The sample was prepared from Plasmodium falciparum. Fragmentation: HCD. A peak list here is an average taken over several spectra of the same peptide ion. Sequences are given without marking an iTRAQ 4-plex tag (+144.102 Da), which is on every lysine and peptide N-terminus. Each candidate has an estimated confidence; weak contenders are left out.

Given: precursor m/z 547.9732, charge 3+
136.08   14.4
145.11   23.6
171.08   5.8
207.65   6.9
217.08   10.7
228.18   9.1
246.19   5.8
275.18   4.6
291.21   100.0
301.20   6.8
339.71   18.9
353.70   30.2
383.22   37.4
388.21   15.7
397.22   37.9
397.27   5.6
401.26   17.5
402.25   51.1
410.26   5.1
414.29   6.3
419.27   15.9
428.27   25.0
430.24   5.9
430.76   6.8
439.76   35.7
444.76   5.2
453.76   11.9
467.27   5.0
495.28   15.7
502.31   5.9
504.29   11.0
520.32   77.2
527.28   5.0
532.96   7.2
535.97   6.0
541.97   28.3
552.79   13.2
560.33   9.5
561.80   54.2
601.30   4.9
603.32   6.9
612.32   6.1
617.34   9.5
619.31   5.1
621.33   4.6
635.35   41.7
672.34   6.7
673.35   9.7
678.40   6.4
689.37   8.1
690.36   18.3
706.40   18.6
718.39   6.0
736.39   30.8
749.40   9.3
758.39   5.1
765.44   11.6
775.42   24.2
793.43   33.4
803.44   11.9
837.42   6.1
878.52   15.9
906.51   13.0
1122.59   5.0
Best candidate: IRYESITDTQK
ID confidence: almost certain
Not ruled out: none
PTMs: only the fixed ones | Bond coverage: 8 of 10
Ion assignments:
136.08 immonium Y
145.11 cleaved tag
207.65 b2++
217.08 int(ES)
291.21 y1
353.70 b4++
388.21 b5-H2O++
397.22 b5++
397.27 b2-NH3
401.26 y2-H2O
402.25 y2-NH3
414.29 b2
419.27 y2
444.76 b6-H2O++
453.76 b6++
495.28 b7-H2O++
502.31 y3-H2O
504.29 b7++
520.32 y3
541.97 parent-H2O+++
552.79 b8-H2O++
560.33 b3-NH3
561.80 b8++
603.32 b9-H2O++
612.32 b9++
617.34 y4-H2O
635.35 y4
678.40 a4
689.37 b4-NH3
706.40 b4
718.39 y5-H2O
736.39 y5
765.44 a5
775.42 b5-H2O
793.43 b5
878.52 a6
906.51 b6
1122.59 b8